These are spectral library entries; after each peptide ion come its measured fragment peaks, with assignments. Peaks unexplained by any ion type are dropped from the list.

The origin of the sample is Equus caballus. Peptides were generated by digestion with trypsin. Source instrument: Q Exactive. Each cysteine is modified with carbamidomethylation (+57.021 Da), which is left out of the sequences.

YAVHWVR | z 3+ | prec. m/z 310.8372
110.072=606 imm H
112.087=19 imm R-NH3
136.076=999 imm Y
143.118=169 int AV-CO
158.093=24 y1-NH3
159.092=59 imm W
171.113=16 int AV
175.119=185 y1
207.113=35 a2
209.140=20 int VH-CO
222.124=16 y3-NH3 2+
235.108=12 b2
237.135=40 int VH
257.161=23 y2-NH3
258.161=46 int WV-CO
274.188=110 y2
286.155=19 int WV
296.151=51 int HW-CO
299.167=304 y4 2+
308.172=35 int AVH
324.146=68 int HW
348.701=17 y5 2+
384.220=14 y6 2+
423.215=11 int VHW
443.241=22 y3-NH3
460.268=368 y3
580.301=15 y4-NH3
597.327=157 y4
Chance of being right: 0.99

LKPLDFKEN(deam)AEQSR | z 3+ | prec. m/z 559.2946
101.072=218 imm Q
102.056=424 imm E
112.087=139 imm R-NH3
120.081=999 imm F
158.093=199 y1-NH3
175.119=716 y1
242.186=310 b2
262.151=295 y2
326.172=958 int PLD
390.211=212 y3
555.268=162 y9 2+
590.290=706 y5
705.318=620 y6
717.848=387 y12 2+
834.359=697 y7
962.461=237 y8
1109.531=312 y9
1224.554=358 y10
Chance of being right: 0.98

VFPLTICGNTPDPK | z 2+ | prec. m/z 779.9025
120.081=466 imm F
129.103=185 y1-H2O
130.087=39 y1-NH3
133.043=40 imm C(cam)
147.113=131 y1
183.150=590 int PL-CO
187.144=111 int LT-CO
211.145=296 int PL
215.140=72 int LT
216.098=32 int NT
218.060=37 int CG
219.150=303 a2
226.155=145 y2-H2O
244.166=999 y2
245.129=41 int FP
247.145=173 b2
273.120=50 int GNT
294.182=270 int PLT-H2O
312.192=283 int PLT
332.103=70 int CGN
433.151=107 int CGNT
438.235=33 y4-H2O
456.245=179 y4
557.295=56 y5
728.360=97 y7
888.390=152 y8
1001.478=72 y9
1102.519=183 y10
1312.655=41 y12
Chance of being right: 0.99

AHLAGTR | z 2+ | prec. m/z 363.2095
110.072=677 imm H
112.087=16 imm R-NH3
157.134=27 int LA-CO
175.119=71 y1
181.109=342 a2
185.129=31 int LA
209.104=999 b2
223.156=182 int HL-CO
251.151=123 int HL
304.177=130 b3-H2O
315.182=29 y3-H2O
316.166=72 y3-NH3
322.188=320 b3
327.690=252 y6 2+
333.192=290 y3
393.225=98 b4
404.230=185 y4
517.314=149 y5
654.371=15 y6
Chance of being right: 0.90